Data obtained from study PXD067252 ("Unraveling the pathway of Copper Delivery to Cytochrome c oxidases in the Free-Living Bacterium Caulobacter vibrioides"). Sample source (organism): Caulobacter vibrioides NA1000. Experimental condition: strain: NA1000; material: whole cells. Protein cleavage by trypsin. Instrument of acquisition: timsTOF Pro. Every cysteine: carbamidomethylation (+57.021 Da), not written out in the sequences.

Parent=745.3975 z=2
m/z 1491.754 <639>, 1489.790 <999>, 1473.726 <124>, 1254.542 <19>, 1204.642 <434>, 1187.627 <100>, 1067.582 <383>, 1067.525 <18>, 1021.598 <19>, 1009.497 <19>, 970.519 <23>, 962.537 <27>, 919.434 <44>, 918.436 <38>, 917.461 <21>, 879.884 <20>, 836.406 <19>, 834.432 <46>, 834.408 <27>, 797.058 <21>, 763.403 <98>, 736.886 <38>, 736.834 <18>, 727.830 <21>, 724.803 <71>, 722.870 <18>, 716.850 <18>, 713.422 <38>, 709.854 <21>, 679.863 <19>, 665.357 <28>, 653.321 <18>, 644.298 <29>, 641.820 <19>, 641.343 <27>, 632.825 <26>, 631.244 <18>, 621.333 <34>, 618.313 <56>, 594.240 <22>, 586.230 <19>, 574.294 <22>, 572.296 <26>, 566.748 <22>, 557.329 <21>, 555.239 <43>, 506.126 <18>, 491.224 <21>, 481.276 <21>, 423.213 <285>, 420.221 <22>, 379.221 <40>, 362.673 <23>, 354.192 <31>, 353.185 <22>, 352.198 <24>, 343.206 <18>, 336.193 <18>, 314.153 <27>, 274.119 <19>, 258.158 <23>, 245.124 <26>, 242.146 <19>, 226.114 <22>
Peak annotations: {"258.16": "a2", "343.21": "y3", "423.21": "b3", "557.33": "y5", "574.29": "b10(2+)", "713.42": "y7", "736.89": "precursor-NH3(2+)", "970.52": "y9", "1067.58": "y10", "1187.63": "y11-NH3", "1204.64": "y11", "1489.79": "precursor"}
Plausible peptides: {"WVHPEQGVLTPAR": "probable, 90%"}
Modifications: none
Formula: C68H104N20O18
Monoisotopic mass: 1488.7837 Da
Mass error: -2.2 ppm
Explained intensity: 53%
Cleavages seen: 6 of 12
Source protein: PAS-family GGDEF/EAL protein (CCNA_00692, A0A0H3C5D0)
Protein's organism: Caulobacter vibrioides
Measured neutral mass: 1488.780 Da
Order taken from the database: W1-V2, E5-Q6, G7-V8, L9-T10, P11-R13